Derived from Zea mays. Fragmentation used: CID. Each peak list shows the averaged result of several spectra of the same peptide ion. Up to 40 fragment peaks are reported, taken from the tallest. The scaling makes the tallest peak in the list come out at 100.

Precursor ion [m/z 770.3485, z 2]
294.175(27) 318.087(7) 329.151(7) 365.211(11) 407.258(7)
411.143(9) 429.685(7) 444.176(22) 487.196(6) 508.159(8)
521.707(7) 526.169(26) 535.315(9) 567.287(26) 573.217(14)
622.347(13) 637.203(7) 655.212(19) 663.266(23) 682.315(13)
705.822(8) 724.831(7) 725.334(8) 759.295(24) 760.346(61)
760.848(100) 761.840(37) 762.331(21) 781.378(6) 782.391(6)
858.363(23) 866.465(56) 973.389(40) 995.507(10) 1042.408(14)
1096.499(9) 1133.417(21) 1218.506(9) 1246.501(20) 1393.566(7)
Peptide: RGDDEWVDC[Carbamidomethyl]IFK (high)
Molecular formula: C67H98N18O22S
Calculated mass: 1538.6824 Da
Intensity explained: 38%
Cleavages seen: 9 of 11
Residues whose order the peaks leave open: R1-D3
What each peak is:
294.175(27)[y(2)] 318.087(7)[?] 329.151(7)[b(3)] 365.211(11)[?] 407.258(7)[y(3)]
411.143(9)[?] 429.685(7)[b(7)++] 444.176(22)[b(4)] 487.196(6)[b(8)++] 508.159(8)[?]
521.707(7)[?] 526.169(26)[?] 535.315(9)[?] 567.287(26)[y(4)] 573.217(14)[b(5)]
622.347(13)[?] 637.203(7)[?] 655.212(19)[?] 663.266(23)[?] 682.315(13)[y(5)]
705.822(8)[?] 724.831(7)[?] 725.334(8)[?] 759.295(24)[b(6)] 760.346(61)[?]
760.848(100)[?] 761.840(37)[?] 762.331(21)[?] 781.378(6)[y(6)] 782.391(6)[?]
858.363(23)[b(7)] 866.465(56)[?] 973.389(40)[b(8)] 995.507(10)[?] 1042.408(14)[?]
1096.499(9)[y(8)] 1133.417(21)[b(9)] 1218.506(9)[a(10)] 1246.501(20)[b(10)] 1393.566(7)[b(11)]